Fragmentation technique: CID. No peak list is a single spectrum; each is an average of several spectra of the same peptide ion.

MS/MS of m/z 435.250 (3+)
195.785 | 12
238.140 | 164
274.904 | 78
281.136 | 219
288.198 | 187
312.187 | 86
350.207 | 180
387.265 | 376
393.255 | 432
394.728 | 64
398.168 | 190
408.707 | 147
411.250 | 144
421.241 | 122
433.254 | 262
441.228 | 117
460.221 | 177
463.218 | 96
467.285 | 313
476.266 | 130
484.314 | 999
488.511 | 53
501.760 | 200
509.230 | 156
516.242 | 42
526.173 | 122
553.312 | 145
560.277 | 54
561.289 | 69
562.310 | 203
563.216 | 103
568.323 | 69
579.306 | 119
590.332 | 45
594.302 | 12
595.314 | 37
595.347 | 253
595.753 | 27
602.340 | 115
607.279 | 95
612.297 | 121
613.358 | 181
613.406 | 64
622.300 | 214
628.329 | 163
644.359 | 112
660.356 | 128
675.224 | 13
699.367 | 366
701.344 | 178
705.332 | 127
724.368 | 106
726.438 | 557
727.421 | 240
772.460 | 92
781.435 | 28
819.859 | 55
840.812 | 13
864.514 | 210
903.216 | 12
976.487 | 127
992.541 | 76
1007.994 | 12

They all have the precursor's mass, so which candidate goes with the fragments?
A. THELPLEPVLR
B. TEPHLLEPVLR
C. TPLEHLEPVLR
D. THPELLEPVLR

C
Counting the matched b and y ions gives 5 for A, 5 for B, 9 for C and 5 for D.

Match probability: 99%
Fragment assignments:
484.314	y4
726.438	y6
387.265	y3
467.285	y4-NH3
595.347	y5-H2O
288.198	y2
613.358	y5
509.230	int. EHLE
553.312	y9^2
441.228	b4
312.187	b3
992.541	y8
560.277	b5-H2O